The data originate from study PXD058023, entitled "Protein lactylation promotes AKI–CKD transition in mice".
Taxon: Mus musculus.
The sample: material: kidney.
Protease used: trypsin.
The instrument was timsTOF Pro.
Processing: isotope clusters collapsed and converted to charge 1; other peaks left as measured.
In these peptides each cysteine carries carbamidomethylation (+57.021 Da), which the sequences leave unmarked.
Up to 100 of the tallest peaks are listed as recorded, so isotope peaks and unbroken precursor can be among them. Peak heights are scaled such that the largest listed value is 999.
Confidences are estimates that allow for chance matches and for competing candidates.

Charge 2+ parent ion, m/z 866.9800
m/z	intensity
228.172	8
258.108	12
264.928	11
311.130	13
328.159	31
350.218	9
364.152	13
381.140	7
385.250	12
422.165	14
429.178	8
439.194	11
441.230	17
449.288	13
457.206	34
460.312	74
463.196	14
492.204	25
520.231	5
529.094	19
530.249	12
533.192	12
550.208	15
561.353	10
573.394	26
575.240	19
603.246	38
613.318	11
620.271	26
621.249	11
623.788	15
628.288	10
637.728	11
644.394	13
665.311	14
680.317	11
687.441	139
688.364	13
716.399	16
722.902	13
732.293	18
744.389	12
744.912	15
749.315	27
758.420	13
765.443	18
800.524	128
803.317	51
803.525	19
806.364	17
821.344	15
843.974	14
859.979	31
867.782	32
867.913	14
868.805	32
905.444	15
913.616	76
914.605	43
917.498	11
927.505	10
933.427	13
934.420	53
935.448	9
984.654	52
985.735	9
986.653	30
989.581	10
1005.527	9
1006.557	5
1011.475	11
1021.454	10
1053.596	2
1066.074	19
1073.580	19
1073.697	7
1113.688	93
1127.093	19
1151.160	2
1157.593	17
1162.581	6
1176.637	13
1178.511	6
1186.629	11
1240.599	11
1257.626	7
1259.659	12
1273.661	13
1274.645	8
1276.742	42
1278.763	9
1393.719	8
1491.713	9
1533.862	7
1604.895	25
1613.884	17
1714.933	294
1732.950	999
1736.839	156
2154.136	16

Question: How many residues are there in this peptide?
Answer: A total of 14 residues.

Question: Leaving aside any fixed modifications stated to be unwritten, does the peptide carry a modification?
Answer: Yes - hydroxyisobutyrylation on K12.

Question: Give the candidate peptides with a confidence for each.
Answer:
  QAQEYEALLNIK(hib)VK	probable

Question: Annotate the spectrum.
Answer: 460.312 y3 +K(hib)VK | 573.394 y4 +I | 687.441 y5 +N | 800.524 y6 +L | 913.616 y7 +L | 984.654 y8 +A | 1113.688 y9 +E | 1276.742 y10 +Y | 1533.862 y12 +QE | 1604.895 y13 +A | 328.159 b3 +QAQ | 457.206 b4 +E | 620.271 b5 +Y | 749.315 b6 +E | 933.427 b8 +AL | 1273.661 b11 +LNI | 744.389 b12++ +K(hib) | 228.172 y2-H2O | 758.420 y12-H2O++ | 311.130 b3-NH3 | 439.194 b4-H2O | 603.246 b5-NH3 | 732.293 b6-NH3 | 803.317 b7-NH3 | 1732.950 p | 364.152 YEA internal

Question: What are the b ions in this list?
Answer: b3, b4, b5, b6, b8, b11 and b12.

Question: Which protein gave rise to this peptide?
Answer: Keratin, type I cytoskeletal 18 (Krt18, P05784), residues 352 to 365.

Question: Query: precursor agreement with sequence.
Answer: A theoretical m/z of 866.9776 puts the error at +2.7 ppm.